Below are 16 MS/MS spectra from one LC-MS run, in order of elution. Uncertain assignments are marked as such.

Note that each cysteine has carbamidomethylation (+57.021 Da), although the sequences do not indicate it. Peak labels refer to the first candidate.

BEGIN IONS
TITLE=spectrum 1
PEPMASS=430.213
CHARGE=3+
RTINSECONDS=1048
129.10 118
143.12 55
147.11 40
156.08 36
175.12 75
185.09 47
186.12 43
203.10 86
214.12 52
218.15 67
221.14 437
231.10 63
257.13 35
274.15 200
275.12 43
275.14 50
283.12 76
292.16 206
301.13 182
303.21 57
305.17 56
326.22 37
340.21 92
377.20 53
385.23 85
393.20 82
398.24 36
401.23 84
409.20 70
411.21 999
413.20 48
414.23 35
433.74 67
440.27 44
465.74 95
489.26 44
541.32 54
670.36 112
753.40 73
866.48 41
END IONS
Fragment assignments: 175.12 -> y1 | 303.21 -> y2 | 377.20 -> y6-CH4SO 2+ | 409.20 -> y6 2+ | 433.74 -> y7-CH4SO 2+ | 440.27 -> y3 | 465.74 -> y7 2+ | 541.32 -> y4 | 670.36 -> y5 | 753.40 -> y6-CH4SO | 866.48 -> y7-CH4SO
Call: GATELM[Oxidation]ETHKR (prob. 0.90)
Protein: Thioredoxin family protein (Fjoh_0571, A5FMG8); Measured neutral mass: 1287.617 Da

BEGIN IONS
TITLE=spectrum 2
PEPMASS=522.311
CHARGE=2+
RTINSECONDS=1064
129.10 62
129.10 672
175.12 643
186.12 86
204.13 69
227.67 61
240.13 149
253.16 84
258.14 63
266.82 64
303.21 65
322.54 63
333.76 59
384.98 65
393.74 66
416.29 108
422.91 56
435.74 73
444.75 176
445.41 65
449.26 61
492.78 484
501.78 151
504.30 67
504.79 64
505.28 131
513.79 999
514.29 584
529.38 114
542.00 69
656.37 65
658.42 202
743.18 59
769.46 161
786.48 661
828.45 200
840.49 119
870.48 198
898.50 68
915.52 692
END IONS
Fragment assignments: 175.12 -> y1 | 240.13 -> b2-H2O | 258.14 -> b2 | 303.21 -> y2 | 393.74 -> y6 2+ | 416.29 -> y3 | 449.26 -> y7-H2O 2+ | 513.79 -> precursor-NH3 2+ | 529.38 -> y4 | 658.42 -> y5 | 769.46 -> y6-NH3 | 786.48 -> y6 | 898.50 -> y7-NH3 | 915.52 -> y7
Call: KEQELLKR (prob. 0.99)
Protein: Hypothetical lipoprotein (Fjoh_3831, A5FD71); Measured neutral mass: 1042.607 Da

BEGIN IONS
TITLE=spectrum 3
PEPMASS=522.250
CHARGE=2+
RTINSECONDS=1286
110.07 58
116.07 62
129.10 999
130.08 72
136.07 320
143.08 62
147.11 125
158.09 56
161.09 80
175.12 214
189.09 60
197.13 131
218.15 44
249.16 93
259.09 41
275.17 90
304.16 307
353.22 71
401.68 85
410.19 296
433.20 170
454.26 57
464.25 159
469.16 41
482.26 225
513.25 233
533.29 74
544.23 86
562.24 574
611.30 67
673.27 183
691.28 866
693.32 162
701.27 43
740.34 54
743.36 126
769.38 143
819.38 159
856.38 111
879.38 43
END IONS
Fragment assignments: 158.09 -> y1-NH3 | 175.12 -> y1 | 197.13 -> a2 | 259.09 -> int(EE) | 304.16 -> y2 | 353.22 -> b3 | 401.68 -> y6-NH3 2+ | 410.19 -> y6 2+ | 433.20 -> y3 | 454.26 -> a4 | 464.25 -> b4-H2O | 482.26 -> b4 | 513.25 -> precursor-H2O 2+ | 544.23 -> y4-H2O | 562.24 -> y4 | 611.30 -> b5 | 673.27 -> y5-H2O | 691.28 -> y5 | 740.34 -> b6 | 819.38 -> y6
Call: [Gln->pyro-Glu]-QLKEEEER (prob. 0.99)
Protein: SprD (sprD, A1E5U4); Measured neutral mass: 1042.485 Da

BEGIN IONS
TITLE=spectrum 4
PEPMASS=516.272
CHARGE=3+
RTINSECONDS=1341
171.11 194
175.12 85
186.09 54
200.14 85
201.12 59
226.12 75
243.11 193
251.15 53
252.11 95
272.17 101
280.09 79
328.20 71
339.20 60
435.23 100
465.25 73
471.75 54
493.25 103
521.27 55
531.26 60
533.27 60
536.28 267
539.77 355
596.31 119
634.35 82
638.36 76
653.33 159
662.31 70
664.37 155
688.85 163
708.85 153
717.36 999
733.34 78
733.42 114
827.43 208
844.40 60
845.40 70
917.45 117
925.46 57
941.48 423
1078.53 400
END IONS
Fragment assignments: 171.11 -> b2 | 175.12 -> y1 | 186.09 -> int(AN) | 243.11 -> int(GAN) | 251.15 -> int(IH) | 252.11 -> int(HN) | 272.17 -> y2 | 435.23 -> y3 | 531.26 -> y8-NH3 2+ | 536.28 -> y4 | 539.77 -> y8 2+ | 596.31 -> y9 2+ | 653.33 -> y10 2+ | 664.37 -> y5 | 688.85 -> y11 2+ | 708.85 -> y12-NH3 2+ | 717.36 -> y12 2+ | 827.43 -> y6 | 941.48 -> y7 | 1078.53 -> y8
Call: IGANIHNYKTYPR (prob. 0.99)
Protein: L-glutamate gamma-semialdehyde dehydrogenase (Fjoh_1753, A5FJ30); Measured neutral mass: 1545.794 Da

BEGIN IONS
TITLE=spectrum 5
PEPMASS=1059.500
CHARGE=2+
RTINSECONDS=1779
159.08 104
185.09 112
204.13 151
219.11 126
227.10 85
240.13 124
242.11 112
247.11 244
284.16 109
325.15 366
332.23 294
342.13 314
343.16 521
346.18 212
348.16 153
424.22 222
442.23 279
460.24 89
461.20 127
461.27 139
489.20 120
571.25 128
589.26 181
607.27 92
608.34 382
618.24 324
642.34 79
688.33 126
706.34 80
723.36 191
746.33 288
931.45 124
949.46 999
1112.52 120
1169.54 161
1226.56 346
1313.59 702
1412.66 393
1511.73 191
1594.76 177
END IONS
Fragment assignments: 159.08 -> b2 | 204.13 -> y2 | 219.11 -> int(VM[Oxidation]-CO) | 227.10 -> int(PE) | 242.11 -> b3-H2O | 247.11 -> int(VM[Oxidation]) | 332.23 -> y3 | 342.13 -> int(PED) | 343.16 -> b4-H2O | 346.18 -> int(VM[Oxidation]V) | 348.16 -> int(TVM[Oxidation]) | 442.23 -> b5-H2O | 460.24 -> b5 | 461.27 -> y4 | 489.20 -> int(PEDF) | 589.26 -> b6-H2O | 607.27 -> b6 | 608.34 -> y5 | 618.24 -> int(PEDFE) | 642.34 -> b7-CH4SO | 688.33 -> b7-H2O | 706.34 -> b7 | 723.36 -> y6 | 746.33 -> int(PEDFEK) | 931.45 -> b10-H2O | 949.46 -> b10 | 1112.52 -> y9 | 1169.54 -> b12 | 1226.56 -> y11 | 1313.59 -> y12 | 1412.66 -> y13 | 1511.73 -> y14 | 1594.76 -> y15-CH4SO
Call: SATTVM[Oxidation]VVSGGYPEDFEKGK (prob. 0.99)
Protein: Phosphoribosylamine--glycine ligase (purD, A5FL49); Measured neutral mass: 2116.985 Da

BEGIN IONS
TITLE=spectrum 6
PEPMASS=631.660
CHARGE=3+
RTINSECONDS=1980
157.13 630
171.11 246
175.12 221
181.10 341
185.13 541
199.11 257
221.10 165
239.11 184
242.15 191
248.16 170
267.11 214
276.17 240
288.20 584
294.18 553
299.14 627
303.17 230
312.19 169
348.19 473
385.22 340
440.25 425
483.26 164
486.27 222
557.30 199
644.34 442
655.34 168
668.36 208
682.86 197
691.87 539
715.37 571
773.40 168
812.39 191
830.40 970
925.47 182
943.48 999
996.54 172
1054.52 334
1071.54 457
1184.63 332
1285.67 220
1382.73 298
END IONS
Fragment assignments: 157.13 -> a2 | 171.11 -> int(PT-CO) | 181.10 -> int(PT-H2O) | 185.13 -> b2 | 199.11 -> int(PT) | 221.10 -> int(TH-H2O) | 239.11 -> int(TH) | 242.15 -> int(LQ) | 248.16 -> y2 | 294.18 -> int(PTL-H2O) | 312.19 -> int(PTL) | 348.19 -> b3 | 385.22 -> y3 | 440.25 -> int(PTLQ) | 486.27 -> y4 | 557.30 -> y5 | 644.34 -> y6 | 668.36 -> int(PTLQLD) | 682.86 -> y13-H2O 2+ | 691.87 -> y13 2+ | 715.37 -> y7 | 773.40 -> y14 2+ | 812.39 -> y8-H2O | 830.40 -> y8 | 925.47 -> y9-H2O | 943.48 -> y9 | 1054.52 -> y10-NH3 | 1071.54 -> y10 | 1184.63 -> y11 | 1285.67 -> y12 | 1382.73 -> y13
Call: LAYYPTLQLDASATHTK (prob. 0.99)
Protein: RND efflux system, outer membrane lipoprotein, NodT family (Fjoh_4130, A5FCD2); Measured neutral mass: 1891.958 Da

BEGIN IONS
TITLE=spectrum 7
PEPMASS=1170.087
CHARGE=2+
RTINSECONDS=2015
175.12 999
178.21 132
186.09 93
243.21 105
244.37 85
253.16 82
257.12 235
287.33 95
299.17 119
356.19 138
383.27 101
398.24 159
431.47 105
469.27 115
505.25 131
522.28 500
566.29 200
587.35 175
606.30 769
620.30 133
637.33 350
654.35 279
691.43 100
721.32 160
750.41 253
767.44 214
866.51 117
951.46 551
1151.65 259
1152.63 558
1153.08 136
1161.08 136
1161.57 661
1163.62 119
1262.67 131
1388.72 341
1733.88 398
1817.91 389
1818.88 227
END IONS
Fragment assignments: 175.12 -> y1 | 253.16 -> b2-NH3 | 505.25 -> b4-NH3 | 522.28 -> b4 | 606.30 -> y5 | 721.32 -> y6 | 951.46 -> b8 | 1161.08 -> precursor-H2O 2+ | 1161.57 -> precursor-NH3 2+ | 1163.62 -> b10 | 1262.67 -> b11 | 1388.72 -> y12 | 1733.88 -> b15 | 1817.91 -> y16
Call: RLHDVSQDVIVNIEDCGTLR (prob. 0.90)
Protein: DNA-directed RNA polymerase subunit beta' (rpoC, A5FIJ4); Measured neutral mass: 2338.159 Da

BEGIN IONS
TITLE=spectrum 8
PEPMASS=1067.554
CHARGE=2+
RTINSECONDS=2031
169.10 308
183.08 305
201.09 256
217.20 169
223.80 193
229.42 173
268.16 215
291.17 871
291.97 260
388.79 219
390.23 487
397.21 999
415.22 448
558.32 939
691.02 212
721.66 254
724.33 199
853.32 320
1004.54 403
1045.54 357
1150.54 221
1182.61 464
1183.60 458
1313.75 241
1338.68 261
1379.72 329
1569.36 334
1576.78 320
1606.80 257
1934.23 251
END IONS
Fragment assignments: 169.10 -> int(PA) | 183.08 -> b2-H2O | 201.09 -> b2 | 268.16 -> int(PAV) | 291.17 -> y3 | 390.23 -> y4 | 397.21 -> b4-H2O | 415.22 -> b4 | 558.32 -> y6 | 1045.54 -> y11 | 1182.61 -> y12 | 1606.80 -> y17
Call: [Acetyl]-ASITLGGNPVHTSGELPAVGSK (prob. 0.90)
Protein: Thiol peroxidase (tpx, A5FI25); Measured neutral mass: 2133.093 Da

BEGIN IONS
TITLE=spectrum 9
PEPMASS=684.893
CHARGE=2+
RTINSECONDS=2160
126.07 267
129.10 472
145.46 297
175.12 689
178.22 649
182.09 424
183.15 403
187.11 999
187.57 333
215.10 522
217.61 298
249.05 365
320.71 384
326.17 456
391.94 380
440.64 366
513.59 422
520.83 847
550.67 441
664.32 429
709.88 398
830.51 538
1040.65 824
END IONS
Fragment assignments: 175.12 -> y1 | 187.11 -> a2 | 215.10 -> b2 | 326.17 -> int(PID) | 520.83 -> y9 2+ | 830.51 -> y7 | 1040.65 -> y9
Call: DVNPIDKVISIR (prob. 0.90)
Protein: ABC transport system permease protein (Fjoh_5053, A5F9R6); Measured neutral mass: 1367.771 Da

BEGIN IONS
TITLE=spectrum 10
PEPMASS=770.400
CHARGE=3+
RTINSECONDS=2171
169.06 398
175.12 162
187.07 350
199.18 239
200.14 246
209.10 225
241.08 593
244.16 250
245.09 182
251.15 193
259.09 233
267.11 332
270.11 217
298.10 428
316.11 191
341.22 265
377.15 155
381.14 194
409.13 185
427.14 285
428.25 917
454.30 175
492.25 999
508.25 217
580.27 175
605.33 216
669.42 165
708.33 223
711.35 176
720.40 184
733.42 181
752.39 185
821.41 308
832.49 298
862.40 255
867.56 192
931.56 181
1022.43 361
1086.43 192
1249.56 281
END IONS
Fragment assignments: 169.06 -> b2-H2O | 187.07 -> b2 | 298.10 -> b3-H2O | 316.11 -> b3 | 341.22 -> int(QIV) | 427.14 -> b4-H2O | 428.25 -> y4-CH4SO | 492.25 -> y4 | 508.25 -> int(LHEQ) | 605.33 -> y5 | 669.42 -> y6-CH4SO | 733.42 -> y6 | 832.49 -> y7 | 867.56 -> y8-CH4SO | 931.56 -> y8
Call: EGEELAELHEQIVVKLPM[Oxidation]TK (prob. 0.90)
Protein: Probable transaldolase (tal, A5FB46); Measured neutral mass: 2308.178 Da

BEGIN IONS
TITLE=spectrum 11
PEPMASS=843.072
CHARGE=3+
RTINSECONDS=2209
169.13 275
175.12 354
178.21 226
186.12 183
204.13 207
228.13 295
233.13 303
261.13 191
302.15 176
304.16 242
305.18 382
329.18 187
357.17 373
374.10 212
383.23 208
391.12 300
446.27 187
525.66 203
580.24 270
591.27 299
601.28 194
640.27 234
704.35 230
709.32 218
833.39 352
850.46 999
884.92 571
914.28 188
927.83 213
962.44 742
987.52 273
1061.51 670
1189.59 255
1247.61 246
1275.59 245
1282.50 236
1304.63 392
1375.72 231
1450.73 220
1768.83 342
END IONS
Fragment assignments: 186.12 -> y2-H2O | 204.13 -> y2 | 228.13 -> b3 | 305.18 -> y3 | 329.18 -> a4 | 357.17 -> b4 | 383.23 -> int(PTAL) | 391.12 -> int(DM[Oxidation]Q) | 850.46 -> y8 | 987.52 -> y9 | 1375.72 -> y12
Call: AGVEIEDM[Oxidation]QYIQFHPTALYTGK (prob. 0.90)
Protein: L-aspartate oxidase (Fjoh_4056, A5FCK2); Measured neutral mass: 2526.194 Da

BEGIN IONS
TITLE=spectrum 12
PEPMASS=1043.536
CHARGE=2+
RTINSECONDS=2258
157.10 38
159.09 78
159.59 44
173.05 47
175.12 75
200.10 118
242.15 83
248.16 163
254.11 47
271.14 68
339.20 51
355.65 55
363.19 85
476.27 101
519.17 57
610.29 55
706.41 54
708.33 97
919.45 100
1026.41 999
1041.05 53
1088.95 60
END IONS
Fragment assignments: 159.09 -> imm W | 200.10 -> b2 | 242.15 -> int(ALG) | 248.16 -> y2 | 254.11 -> b3-NH3 | 271.14 -> b3 | 363.19 -> y3 | 476.27 -> y4 | 919.45 -> y8
Call: QAALQDKIDALGAWEIDTK (prob. 0.90)
Protein: Energy-dependent translational throttle protein EttA (ettA, A5FFT5); Measured neutral mass: 2085.057 Da

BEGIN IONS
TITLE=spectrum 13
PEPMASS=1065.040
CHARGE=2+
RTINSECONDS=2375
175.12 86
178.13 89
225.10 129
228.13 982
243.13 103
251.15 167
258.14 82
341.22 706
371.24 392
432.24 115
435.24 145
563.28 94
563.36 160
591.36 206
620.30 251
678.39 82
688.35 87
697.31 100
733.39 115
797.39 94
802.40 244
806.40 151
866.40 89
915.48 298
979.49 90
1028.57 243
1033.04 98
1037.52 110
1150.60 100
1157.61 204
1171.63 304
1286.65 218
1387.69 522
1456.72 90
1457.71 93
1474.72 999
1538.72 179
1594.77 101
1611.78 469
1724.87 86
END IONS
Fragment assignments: 175.12 -> y1 | 228.13 -> b2 | 341.22 -> b3 | 371.24 -> y3-CH4SO | 435.24 -> y3 | 563.36 -> a5 | 591.36 -> b5 | 678.39 -> b6 | 688.35 -> y6-CH4SO | 802.40 -> y7-CH4SO | 866.40 -> y7 | 915.48 -> y8-CH4SO | 979.49 -> y8 | 1028.57 -> y9-CH4SO | 1033.04 -> precursor-CH4SO 2+ | 1037.52 -> b9 | 1150.60 -> b10 | 1157.61 -> y10-CH4SO | 1286.65 -> y11-CH4SO | 1387.69 -> y12-CH4SO | 1474.72 -> y13-CH4SO | 1538.72 -> y13 | 1611.78 -> y14-CH4SO | 1724.87 -> y15-CH4SO
Call: INLLHSTEELLNTTDLM[Oxidation]R (prob. 0.99)
Protein: DUF4290 domain-containing protein (Fjoh_0132, A5FNP9); Measured neutral mass: 2128.065 Da

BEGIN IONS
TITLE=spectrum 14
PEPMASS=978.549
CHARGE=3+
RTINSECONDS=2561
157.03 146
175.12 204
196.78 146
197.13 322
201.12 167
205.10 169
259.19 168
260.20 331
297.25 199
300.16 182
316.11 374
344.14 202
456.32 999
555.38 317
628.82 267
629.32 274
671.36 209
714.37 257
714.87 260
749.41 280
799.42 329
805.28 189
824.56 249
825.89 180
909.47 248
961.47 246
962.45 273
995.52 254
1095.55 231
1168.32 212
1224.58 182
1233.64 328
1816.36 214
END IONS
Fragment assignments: 260.20 -> y2 | 300.16 -> int(DAI) | 316.11 -> b3 | 344.14 -> int(VED) | 456.32 -> y4 | 555.38 -> y5 | 628.82 -> b11 2+ | 629.32 -> b11 2+ 13C | 824.56 -> y8
Call: EDAIIINHHVNIGVAVAVEDGLVVPVLK (prob. 0.60)
Measured neutral mass: 2932.625 Da

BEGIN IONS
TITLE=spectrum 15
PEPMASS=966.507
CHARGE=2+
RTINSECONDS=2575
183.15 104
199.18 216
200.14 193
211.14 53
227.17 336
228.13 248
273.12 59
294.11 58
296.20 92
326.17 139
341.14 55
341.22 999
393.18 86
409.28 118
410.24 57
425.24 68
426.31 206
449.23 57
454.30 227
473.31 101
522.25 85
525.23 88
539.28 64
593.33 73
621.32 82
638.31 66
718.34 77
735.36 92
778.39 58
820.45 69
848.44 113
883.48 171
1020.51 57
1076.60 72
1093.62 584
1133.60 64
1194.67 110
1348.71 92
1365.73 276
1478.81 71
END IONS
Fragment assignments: 341.14 -> b4-H2O | 449.23 -> y4 | 778.39 -> y7 | 1020.51 -> y9 | 1133.60 -> y10
Call: GATEIDVIILETEVNTSK (prob. 0.60)
Measured neutral mass: 1930.999 Da

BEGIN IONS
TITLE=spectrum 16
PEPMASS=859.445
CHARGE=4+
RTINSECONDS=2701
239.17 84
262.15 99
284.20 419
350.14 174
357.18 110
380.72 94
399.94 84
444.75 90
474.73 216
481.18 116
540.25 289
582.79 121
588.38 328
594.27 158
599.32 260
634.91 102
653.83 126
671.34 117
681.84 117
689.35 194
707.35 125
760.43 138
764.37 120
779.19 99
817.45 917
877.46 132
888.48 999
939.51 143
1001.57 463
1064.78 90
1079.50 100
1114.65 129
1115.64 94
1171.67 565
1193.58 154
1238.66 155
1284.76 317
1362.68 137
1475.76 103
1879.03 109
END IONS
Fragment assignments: 284.20 -> b3 | 350.14 -> int(PHD) | 380.72 -> y7 2+ | 444.75 -> y9 2+ | 481.18 -> int(PHDM) | 588.38 -> y5 | 594.27 -> int(PHDMI) | 599.32 -> int(PPTFGV) | 707.35 -> int(PHDMII) | 760.43 -> y7 | 817.45 -> y8 | 888.48 -> y9 | 939.51 -> y18 2+ | 1001.57 -> y10 | 1114.65 -> y11 | 1171.67 -> y12 | 1238.66 -> y24 2+ | 1284.76 -> y13
Call: IGILDASECPPTFGVPHDMIIGIIAGGDTAIRK (prob. 0.90)
Protein: N-acetylmuramic acid 6-phosphate etherase (murQ, A5FAF8); Measured neutral mass: 3433.751 Da

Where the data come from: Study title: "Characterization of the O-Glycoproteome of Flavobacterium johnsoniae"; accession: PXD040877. Source species: Flavobacterium johnsoniae UW101. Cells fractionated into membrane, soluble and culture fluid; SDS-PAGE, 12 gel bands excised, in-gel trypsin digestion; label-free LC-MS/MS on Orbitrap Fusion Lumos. The protease used was trypsin. Spectra were acquired on Orbitrap Fusion Lumos.